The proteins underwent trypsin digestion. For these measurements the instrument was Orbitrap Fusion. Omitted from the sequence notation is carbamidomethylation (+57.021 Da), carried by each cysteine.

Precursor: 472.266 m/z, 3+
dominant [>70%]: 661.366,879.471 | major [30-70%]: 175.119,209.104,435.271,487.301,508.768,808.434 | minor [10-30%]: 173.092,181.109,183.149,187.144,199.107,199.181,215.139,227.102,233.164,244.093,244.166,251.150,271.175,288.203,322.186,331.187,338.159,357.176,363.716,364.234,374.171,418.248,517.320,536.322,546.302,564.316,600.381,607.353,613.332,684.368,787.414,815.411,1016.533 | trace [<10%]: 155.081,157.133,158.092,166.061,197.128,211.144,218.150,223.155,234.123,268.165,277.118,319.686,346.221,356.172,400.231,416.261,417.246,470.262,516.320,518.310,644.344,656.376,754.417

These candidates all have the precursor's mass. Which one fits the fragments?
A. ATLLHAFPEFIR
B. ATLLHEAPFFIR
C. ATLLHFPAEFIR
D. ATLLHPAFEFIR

A

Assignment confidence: 0.99
Assignments: {"y5": 661.366, "y7": 879.471, "y3": 435.271, "y6": 808.434, "y1": 175.119, "y8^2": 508.768, "HA internal": 209.104, "y4": 564.316, "LH internal": 251.150, "y8": 1016.533, "LLH internal": 364.234, "b2": 173.092, "LHA internal": 322.186, "y5^2": 331.187, "PE internal": 227.102, "TL-CO internal": 187.144, "y2": 288.203, "TL internal": 215.139, "b5": 536.322, "HA-CO internal": 181.109, "FPE internal": 374.171, "y4-H2O": 546.302, "y2-NH3": 271.175, "b6": 607.353, "y3-NH3": 418.248, "PE-CO internal": 199.107, "LH-CO internal": 223.155, "y1-NH3": 158.092, "b3-H2O": 268.165, "y5-NH3": 644.344, "HAF internal": 356.172, "EF internal": 277.118, "b5-H2O": 518.310, "b2-H2O": 155.081, "b7": 754.417, "TL-H2O internal": 197.128}